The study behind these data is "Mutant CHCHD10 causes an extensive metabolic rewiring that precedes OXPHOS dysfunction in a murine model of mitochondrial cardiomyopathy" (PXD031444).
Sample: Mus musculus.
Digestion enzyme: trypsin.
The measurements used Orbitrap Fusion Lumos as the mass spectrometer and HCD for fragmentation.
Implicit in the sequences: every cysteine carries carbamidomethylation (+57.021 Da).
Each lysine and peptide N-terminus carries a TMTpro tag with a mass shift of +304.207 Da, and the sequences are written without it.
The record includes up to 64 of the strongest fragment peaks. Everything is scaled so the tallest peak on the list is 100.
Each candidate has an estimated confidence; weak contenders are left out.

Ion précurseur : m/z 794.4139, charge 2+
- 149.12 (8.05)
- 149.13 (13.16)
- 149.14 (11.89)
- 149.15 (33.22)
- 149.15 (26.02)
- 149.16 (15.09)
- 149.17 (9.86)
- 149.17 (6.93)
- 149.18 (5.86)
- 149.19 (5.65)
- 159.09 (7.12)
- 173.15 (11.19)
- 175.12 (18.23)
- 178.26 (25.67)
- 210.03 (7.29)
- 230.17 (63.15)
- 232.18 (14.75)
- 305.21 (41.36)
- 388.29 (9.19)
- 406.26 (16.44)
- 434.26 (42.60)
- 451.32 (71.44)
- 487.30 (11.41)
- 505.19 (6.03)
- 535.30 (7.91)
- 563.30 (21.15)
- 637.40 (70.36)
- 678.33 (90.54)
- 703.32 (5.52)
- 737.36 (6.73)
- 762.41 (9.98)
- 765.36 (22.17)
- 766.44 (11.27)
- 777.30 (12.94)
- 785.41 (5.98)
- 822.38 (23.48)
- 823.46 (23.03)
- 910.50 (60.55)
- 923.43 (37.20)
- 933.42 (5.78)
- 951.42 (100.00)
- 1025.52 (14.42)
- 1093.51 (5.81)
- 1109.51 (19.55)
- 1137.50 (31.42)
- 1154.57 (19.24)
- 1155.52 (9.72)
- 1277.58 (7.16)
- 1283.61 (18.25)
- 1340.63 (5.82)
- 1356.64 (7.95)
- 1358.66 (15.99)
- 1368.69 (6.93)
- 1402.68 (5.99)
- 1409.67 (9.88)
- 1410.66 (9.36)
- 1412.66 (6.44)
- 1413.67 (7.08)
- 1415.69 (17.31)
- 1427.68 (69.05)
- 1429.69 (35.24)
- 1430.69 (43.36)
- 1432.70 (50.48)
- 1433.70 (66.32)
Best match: EEDSGEWK - secure
Molecular formula: C57[13C]14H108N12[15N]4O24
Matched intensity: 51%
Bonds covered: 7 of 7
Protein match: Myomesin 2 (Myom2, Q14BI5)
Location: 853-860
Species: Mus musculus
Peaks accounted for:
- 149.12 (8.05) = n/a
- 149.13 (13.16) = n/a
- 149.14 (11.89) = n/a
- 149.15 (33.22) = n/a
- 149.15 (26.02) = n/a
- 149.16 (15.09) = n/a
- 149.17 (9.86) = n/a
- 149.17 (6.93) = n/a
- 149.18 (5.86) = n/a
- 149.19 (5.65) = n/a
- 159.09 (7.12) = imm(W)
- 173.15 (11.19) = n/a
- 175.12 (18.23) = n/a
- 178.26 (25.67) = n/a
- 210.03 (7.29) = n/a
- 230.17 (63.15) = n/a
- 232.18 (14.75) = n/a
- 305.21 (41.36) = intact tag
- 388.29 (9.19) = n/a
- 406.26 (16.44) = a1
- 434.26 (42.60) = b1
- 451.32 (71.44) = y1
- 487.30 (11.41) = n/a
- 505.19 (6.03) = n/a
- 535.30 (7.91) = a2
- 563.30 (21.15) = b2
- 637.40 (70.36) = y2
- 678.33 (90.54) = b3
- 703.32 (5.52) = n/a
- 737.36 (6.73) = a4
- 762.41 (9.98) = n/a
- 765.36 (22.17) = b4
- 766.44 (11.27) = y3
- 777.30 (12.94) = n/a
- 785.41 (5.98) = p-H2O++
- 822.38 (23.48) = b5
- 823.46 (23.03) = y4
- 910.50 (60.55) = y5
- 923.43 (37.20) = a6
- 933.42 (5.78) = b6-H2O
- 951.42 (100.00) = b6
- 1025.52 (14.42) = y6
- 1093.51 (5.81) = n/a
- 1109.51 (19.55) = a7
- 1137.50 (31.42) = b7
- 1154.57 (19.24) = y7
- 1155.52 (9.72) = n/a
- 1277.58 (7.16) = n/a
- 1283.61 (18.25) = n/a
- 1340.63 (5.82) = n/a
- 1356.64 (7.95) = n/a
- 1358.66 (15.99) = n/a
- 1368.69 (6.93) = n/a
- 1402.68 (5.99) = n/a
- 1409.67 (9.88) = n/a
- 1410.66 (9.36) = n/a
- 1412.66 (6.44) = n/a
- 1413.67 (7.08) = n/a
- 1415.69 (17.31) = n/a
- 1427.68 (69.05) = n/a
- 1429.69 (35.24) = n/a
- 1430.69 (43.36) = n/a
- 1432.70 (50.48) = n/a
- 1433.70 (66.32) = n/a